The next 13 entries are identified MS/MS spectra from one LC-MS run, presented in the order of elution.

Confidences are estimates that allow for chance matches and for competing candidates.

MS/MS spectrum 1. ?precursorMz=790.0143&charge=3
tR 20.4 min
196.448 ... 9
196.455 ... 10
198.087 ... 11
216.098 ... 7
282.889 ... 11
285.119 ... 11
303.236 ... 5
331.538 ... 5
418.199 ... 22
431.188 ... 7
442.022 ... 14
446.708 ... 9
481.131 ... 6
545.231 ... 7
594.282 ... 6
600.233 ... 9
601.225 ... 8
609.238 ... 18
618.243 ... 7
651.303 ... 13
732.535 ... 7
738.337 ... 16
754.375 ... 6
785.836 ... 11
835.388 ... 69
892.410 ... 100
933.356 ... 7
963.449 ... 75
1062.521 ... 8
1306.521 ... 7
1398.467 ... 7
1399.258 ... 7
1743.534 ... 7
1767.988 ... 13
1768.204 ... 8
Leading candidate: SSQQNGDESSQSAVAGPSGSSASSR
Estimated confidence: 90%
Fragment assignments: SQ-H2O internal at 198.087 | SQ internal at 216.098 | b(3)-H2O at 285.119 | y(9)++ at 418.199 | b(4) at 431.188 | y(10)++ at 446.708 | b(5) at 545.231 | y(6) at 594.282 | y(7) at 651.303 | y(8) at 738.337 | y(9) at 835.388 | y(10) at 892.410 | b(9) at 933.356 | y(11) at 963.449 | y(12) at 1062.521 | b(13) at 1306.521

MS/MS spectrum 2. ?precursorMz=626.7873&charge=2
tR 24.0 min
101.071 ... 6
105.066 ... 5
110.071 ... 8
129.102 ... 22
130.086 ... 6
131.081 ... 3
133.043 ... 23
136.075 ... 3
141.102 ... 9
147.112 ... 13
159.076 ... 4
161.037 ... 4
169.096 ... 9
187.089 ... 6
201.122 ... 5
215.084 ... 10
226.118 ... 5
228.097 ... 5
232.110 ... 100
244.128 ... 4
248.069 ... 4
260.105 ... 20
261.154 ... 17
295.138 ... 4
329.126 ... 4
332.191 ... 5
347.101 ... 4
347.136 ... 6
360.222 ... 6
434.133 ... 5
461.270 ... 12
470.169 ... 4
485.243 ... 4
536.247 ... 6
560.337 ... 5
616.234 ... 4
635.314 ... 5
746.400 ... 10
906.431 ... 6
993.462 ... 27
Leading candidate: C(+57.02)VSC(+57.02)GEVTVNK
Estimated confidence: 99%
Fragment assignments: y(1)-H2O at 129.102 | y(1)-NH3 at 130.086 | a(1) at 133.043 | y(1) at 147.112 | VT internal at 201.122 | a(2) at 232.110 | y(2)-NH3 at 244.128 | SC(+57.02) internal at 248.069 | b(2) at 260.105 | y(2) at 261.154 | b(3)-H2O at 329.126 | C(+57.02)GE internal at 347.101 | b(3) at 347.136 | y(3) at 360.222 | SC(+57.02)GE internal at 434.133 | y(4) at 461.270 | y(5) at 560.337 | y(7) at 746.400 | y(8) at 906.431 | y(9) at 993.462

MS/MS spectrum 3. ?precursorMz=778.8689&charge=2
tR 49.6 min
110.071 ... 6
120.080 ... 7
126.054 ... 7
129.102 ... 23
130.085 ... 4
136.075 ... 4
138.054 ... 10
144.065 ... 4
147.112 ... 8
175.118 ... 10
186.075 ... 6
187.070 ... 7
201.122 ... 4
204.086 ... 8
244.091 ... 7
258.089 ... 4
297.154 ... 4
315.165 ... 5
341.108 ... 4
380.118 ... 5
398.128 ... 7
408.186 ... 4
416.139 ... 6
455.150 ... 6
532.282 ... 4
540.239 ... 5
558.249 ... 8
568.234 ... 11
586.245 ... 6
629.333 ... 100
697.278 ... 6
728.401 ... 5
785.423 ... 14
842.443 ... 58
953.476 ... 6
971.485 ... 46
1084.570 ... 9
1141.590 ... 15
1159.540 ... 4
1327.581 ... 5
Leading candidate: GGEGDGLEGGVPGGGVSR
Estimated confidence: 99%
Fragment assignments: y(1) at 175.118 | GE internal at 187.070 | b(3) at 244.091 | b(5)-H2O at 398.128 | b(5) at 416.139 | b(6)-H2O at 455.150 | y(6) at 532.282 | a(7) at 558.249 | b(7)-H2O at 568.234 | b(7) at 586.245 | y(7) at 629.333 | b(8)-H2O at 697.278 | y(8) at 728.401 | y(9) at 785.423 | y(10) at 842.443 | y(11)-H2O at 953.476 | y(11) at 971.485 | y(12) at 1084.570 | y(13) at 1141.590

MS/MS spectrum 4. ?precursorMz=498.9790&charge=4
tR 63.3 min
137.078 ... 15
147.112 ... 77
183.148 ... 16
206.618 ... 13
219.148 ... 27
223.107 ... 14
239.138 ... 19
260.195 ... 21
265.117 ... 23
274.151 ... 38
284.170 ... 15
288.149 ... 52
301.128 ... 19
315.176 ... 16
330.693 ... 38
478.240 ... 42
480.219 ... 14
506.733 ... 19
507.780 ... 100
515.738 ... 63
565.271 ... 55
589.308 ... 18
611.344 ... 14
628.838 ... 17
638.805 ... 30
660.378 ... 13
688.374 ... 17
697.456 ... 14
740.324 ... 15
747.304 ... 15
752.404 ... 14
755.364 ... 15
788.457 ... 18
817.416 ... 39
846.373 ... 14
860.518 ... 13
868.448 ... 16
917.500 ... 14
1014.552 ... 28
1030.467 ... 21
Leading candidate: MTSYAYFVATC(+57.02)REEHK
Estimated confidence: 90%
Fragment assignments: y(1) at 147.112 | y(2) at 284.170 | y(7)++ at 480.219 | y(8)-H2O++ at 506.733 | y(8)++ at 515.738 | y(9)++ at 565.271 | y(10)++ at 638.805 | y(8) at 1030.467
Probably co-isolated: ASRYPIEYPESDRAVLK [z=4] - y(2) at 260.195 | b(3) at 315.176 | b(4) at 478.240 | b(6) at 688.374 | y(7) at 788.457 | b(7) at 817.416 | y(8) at 917.500 | y(9) at 1014.552

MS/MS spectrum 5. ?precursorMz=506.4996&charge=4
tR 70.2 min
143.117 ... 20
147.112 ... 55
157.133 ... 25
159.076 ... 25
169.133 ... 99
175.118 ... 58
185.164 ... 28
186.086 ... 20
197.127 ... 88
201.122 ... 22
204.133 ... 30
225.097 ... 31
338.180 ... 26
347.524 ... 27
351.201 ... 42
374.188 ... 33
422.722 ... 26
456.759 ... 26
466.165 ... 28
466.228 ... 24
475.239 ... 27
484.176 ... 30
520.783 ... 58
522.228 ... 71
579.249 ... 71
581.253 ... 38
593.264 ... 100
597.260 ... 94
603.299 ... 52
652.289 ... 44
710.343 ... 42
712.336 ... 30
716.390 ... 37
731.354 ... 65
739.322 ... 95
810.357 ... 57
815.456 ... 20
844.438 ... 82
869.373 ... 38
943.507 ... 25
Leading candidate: YRSDAFENPVIQQHYR
Estimated confidence: 99%
Fragment assignments: y(1) at 175.118 | y(2) at 338.180 | y(8)+++ at 347.524 | y(6)++ at 422.722 | y(3) at 475.239 | y(8)++ at 520.783 | b(4) at 522.228 | b(5) at 593.264 | y(4) at 603.299 | y(5) at 731.354 | y(6) at 844.438 | b(7) at 869.373 | y(7) at 943.507
Probably co-isolated: SHDGSLLASADDFGK [z=3] - y(1) at 147.112 | y(2) at 204.133 | b(2) at 225.097 | y(3) at 351.201 | y(4) at 466.228 | b(5) at 484.176 | y(5) at 581.253 | b(6) at 597.260 | y(6) at 652.289 | b(7) at 710.343 | y(7) at 739.322 | y(8) at 810.357

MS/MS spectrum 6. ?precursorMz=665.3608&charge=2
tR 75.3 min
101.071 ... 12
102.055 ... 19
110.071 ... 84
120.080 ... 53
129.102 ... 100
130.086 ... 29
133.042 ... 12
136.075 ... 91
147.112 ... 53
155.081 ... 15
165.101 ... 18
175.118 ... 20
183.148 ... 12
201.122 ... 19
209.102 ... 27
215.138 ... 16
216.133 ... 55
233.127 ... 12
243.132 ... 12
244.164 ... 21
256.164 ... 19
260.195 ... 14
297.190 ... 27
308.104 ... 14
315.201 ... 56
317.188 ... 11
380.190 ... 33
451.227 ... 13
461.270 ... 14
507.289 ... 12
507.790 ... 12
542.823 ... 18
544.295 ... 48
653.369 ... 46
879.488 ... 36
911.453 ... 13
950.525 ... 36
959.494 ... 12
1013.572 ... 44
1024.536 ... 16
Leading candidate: LEHASAFLSNLK
Estimated confidence: 99%
Fragment assignments: Imm-E at 102.055 | Imm-H at 110.071 | Imm-F at 120.080 | y(1)-H2O at 129.102 | y(1)-NH3 at 130.086 | y(1) at 147.112 | a(2) at 215.138 | b(2) at 243.132 | y(2) at 260.195 | b(3) at 380.190 | b(4) at 451.227 | y(4) at 461.270 | y(10)++ at 544.295 | y(8) at 879.488 | y(9) at 950.525

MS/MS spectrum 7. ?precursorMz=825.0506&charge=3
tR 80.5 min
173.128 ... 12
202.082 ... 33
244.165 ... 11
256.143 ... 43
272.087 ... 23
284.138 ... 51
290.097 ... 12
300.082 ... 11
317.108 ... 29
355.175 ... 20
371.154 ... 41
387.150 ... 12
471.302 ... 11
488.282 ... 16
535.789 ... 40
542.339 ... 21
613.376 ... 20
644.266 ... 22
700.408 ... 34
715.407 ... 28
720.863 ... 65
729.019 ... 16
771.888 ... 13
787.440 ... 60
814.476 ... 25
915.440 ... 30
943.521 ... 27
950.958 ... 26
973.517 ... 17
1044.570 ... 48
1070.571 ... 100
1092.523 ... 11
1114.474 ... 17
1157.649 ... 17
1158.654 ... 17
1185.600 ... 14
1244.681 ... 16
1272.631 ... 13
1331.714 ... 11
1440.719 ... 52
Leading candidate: SSDPWASNSTPASDPWSSAAARPK
Estimated confidence: 99%
Fragment assignments: y(2) at 244.165 | PW-CO internal at 256.143 | b(3)-H2O at 272.087 | PW internal at 284.138 | b(3) at 290.097 | PWA internal at 355.175 | PASD internal at 371.154 | b(4) at 387.150 | y(4) at 471.302 | y(10)++ at 535.789 | y(5) at 542.339 | y(6) at 613.376 | b(6) at 644.266 | y(7) at 700.408 | y(14)++ at 720.863 | y(8) at 787.440 | y(18)++ at 915.440 | y(19)++ at 950.958 | y(9) at 973.517 | y(10) at 1070.571 | y(21)++ at 1092.523 | y(11) at 1185.600 | y(12) at 1272.631 | y(14) at 1440.719
Probably co-isolated: SNDSSLTEVNLNNIK [z=2] - b(2) at 202.082 | b(3) at 317.108 | y(4) at 488.282 | y(6) at 715.407 | y(7) at 814.476 | y(8) at 943.521 | y(9) at 1044.570 | y(10) at 1157.649 | y(11) at 1244.681 | y(12) at 1331.714

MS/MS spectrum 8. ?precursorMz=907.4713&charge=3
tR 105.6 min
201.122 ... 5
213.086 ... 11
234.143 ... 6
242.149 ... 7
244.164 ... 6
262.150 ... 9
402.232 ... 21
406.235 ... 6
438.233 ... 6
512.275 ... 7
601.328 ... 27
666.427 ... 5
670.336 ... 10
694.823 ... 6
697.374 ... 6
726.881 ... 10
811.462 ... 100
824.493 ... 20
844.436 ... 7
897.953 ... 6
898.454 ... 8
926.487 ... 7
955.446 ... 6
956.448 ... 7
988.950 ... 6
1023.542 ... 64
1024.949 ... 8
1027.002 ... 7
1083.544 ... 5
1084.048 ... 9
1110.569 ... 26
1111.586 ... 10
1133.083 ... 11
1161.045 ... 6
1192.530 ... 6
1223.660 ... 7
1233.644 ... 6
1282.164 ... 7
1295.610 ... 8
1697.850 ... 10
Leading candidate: ASPSLVLRPSQSC(+57.02)NLSPDPLPIESR
Estimated confidence: 90%
Fragment assignments: SL internal at 201.122 | PD internal at 213.086 | y(2) at 262.150 | y(7)++ at 406.235 | b(5)-H2O at 438.233 | y(9)++ at 512.275 | y(5) at 601.328 | PSLVLR internal at 666.427 | y(7) at 811.462 | b(8) at 824.493 | b(17)++ at 897.953 | b(17)++ isotope at 898.454 | y(8) at 926.487 | y(9) at 1023.542 | y(18)++ at 1027.002 | y(19)++ at 1083.544 | y(19)++ isotope at 1084.048 | y(10) at 1110.569 | y(20)++ at 1133.083 | b(12) at 1223.660 | b(16) at 1697.850

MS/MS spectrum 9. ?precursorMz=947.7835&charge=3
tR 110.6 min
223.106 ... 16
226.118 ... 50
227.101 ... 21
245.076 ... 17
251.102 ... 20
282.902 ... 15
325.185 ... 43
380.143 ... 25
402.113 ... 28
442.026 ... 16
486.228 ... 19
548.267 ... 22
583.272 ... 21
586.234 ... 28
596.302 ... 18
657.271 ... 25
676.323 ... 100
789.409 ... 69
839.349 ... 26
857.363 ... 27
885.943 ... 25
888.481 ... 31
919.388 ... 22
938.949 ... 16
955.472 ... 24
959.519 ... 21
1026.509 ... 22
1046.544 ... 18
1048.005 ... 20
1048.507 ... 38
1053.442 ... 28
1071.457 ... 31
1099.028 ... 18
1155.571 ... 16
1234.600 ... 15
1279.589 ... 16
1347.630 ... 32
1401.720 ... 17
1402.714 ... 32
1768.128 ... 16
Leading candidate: DVPESENNSVPQVVGDESAVLGASQDAK
Estimated confidence: 90%
Fragment assignments: VPQ internal at 325.185 | y(5) at 548.267 | PQVVGD internal at 596.302 | b(6) at 657.271 | y(7) at 676.323 | y(8) at 789.409 | y(18)++ at 885.943 | y(9) at 888.481 | y(10) at 959.519 | y(11) at 1046.544 | b(10)-H2O at 1053.442 | b(10) at 1071.457 | y(14) at 1347.630

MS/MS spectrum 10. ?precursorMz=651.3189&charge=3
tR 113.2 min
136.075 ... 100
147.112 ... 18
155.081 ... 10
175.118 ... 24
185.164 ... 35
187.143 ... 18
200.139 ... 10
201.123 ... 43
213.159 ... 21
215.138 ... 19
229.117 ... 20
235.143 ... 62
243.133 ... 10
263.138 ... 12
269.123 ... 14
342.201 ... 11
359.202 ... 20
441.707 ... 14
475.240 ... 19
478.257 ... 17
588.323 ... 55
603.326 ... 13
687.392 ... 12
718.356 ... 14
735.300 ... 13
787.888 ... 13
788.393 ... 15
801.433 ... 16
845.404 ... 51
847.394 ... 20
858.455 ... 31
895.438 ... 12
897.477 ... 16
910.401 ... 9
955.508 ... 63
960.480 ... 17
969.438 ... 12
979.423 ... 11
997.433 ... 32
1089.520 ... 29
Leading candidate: YVDDRNFSPGNVLNWR
Estimated confidence: 99%
Fragment assignments: Imm-Y at 136.075 | PG internal at 155.081 | y(1) at 175.118 | VL-CO internal at 185.164 | VL internal at 213.159 | a(2) at 235.143 | b(2) at 263.138 | PGN internal at 269.123 | y(3) at 475.240 | y(8)++ at 478.257 | y(4) at 588.323 | y(5) at 687.392 | y(13)++ at 787.888 | y(13)++ isotope at 788.393 | y(6) at 801.433 | y(14)++ at 845.404 | y(7) at 858.455 | b(7) at 910.401 | y(8) at 955.508 | a(8) at 969.438 | b(8)-H2O at 979.423 | b(8) at 997.433

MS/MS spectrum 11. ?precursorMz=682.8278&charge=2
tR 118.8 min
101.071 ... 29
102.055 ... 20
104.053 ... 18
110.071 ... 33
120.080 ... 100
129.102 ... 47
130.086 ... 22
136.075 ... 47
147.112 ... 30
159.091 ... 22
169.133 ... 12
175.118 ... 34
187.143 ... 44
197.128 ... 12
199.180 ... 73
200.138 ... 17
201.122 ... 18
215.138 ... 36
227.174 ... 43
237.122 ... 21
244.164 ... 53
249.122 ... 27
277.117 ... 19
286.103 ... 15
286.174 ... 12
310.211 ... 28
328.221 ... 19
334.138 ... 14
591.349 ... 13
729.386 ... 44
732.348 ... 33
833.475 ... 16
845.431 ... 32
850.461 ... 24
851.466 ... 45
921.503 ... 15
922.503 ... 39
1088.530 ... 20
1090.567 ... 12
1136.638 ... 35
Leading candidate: FEGWLAEVEER
Estimated confidence: 99%
Fragment assignments: Imm-E at 102.055 | Imm-F at 120.080 | Imm-W at 159.091 | y(1) at 175.118 | a(2) at 249.122 | b(2) at 277.117 | b(3) at 334.138 | y(6) at 732.348 | y(7) at 845.431 | y(9) at 1088.530

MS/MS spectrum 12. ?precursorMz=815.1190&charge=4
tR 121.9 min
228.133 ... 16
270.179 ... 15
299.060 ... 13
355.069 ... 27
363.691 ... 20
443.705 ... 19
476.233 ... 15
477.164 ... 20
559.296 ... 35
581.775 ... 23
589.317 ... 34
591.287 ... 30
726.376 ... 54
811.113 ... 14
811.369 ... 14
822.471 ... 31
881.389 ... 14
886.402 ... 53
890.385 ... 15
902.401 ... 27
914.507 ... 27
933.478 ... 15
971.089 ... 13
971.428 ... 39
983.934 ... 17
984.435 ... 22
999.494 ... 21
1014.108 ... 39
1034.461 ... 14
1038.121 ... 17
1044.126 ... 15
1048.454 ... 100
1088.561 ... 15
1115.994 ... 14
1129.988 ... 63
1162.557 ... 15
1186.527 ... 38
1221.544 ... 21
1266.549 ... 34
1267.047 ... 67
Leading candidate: LTAEEMDERRQQNMAYEYLC(+57.02)HLEEAK
Estimated confidence: 90%
Fragment assignments: y(6)++ at 363.691 | y(7)++ at 443.705 | y(4) at 476.233 | y(9)++ at 581.775 | y(5) at 589.317 | y(6) at 726.376 | y(7) at 886.402 | b(21)+++ at 890.385 | b(15)++ at 902.401 | b(23)+++ at 971.089 | b(23)+++ isotope at 971.428 | b(16)++ at 983.934 | b(16)++ isotope at 984.435 | y(8) at 999.494 | b(24)+++ at 1014.108 | b(17)++ at 1048.454 | b(18)++ at 1129.988 | y(9) at 1162.557 | b(19)++ at 1186.527 | b(20)++ at 1266.549 | b(20)++ isotope at 1267.047

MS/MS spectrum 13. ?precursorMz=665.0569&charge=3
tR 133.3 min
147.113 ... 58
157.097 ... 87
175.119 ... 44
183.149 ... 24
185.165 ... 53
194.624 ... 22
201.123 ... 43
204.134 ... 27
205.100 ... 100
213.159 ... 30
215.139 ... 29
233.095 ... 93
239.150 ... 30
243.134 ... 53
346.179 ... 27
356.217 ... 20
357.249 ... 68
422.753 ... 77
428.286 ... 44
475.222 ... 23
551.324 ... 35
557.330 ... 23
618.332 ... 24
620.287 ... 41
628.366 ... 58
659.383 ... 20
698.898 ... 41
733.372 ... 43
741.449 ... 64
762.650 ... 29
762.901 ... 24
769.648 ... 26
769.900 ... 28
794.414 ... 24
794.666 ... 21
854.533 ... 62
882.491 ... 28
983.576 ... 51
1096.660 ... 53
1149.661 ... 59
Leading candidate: LVEVRPLINDLLTEGRR
Estimated confidence: 90%
Fragment assignments: y(1) at 175.119 | a(2) at 185.165 | y(3)++ at 194.624 | b(2) at 213.159 | y(7)++ at 422.753 | y(14)+++ at 551.324 | y(5) at 618.332 | prec-NH3+++ at 659.383 | y(12)++ at 698.898 | y(15)-NH3++ at 882.491 | b(10) at 1149.661

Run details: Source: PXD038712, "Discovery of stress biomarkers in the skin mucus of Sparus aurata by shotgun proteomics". Sample organism: Sparus aurata. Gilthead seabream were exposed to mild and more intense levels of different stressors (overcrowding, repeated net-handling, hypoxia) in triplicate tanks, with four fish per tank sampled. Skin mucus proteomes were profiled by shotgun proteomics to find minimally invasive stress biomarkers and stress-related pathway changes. Recorded for this sample: material: skin mucus; treatment: hypoxia. Cleaved with trypsin. Measurements were performed with Q Exactive as the instrument.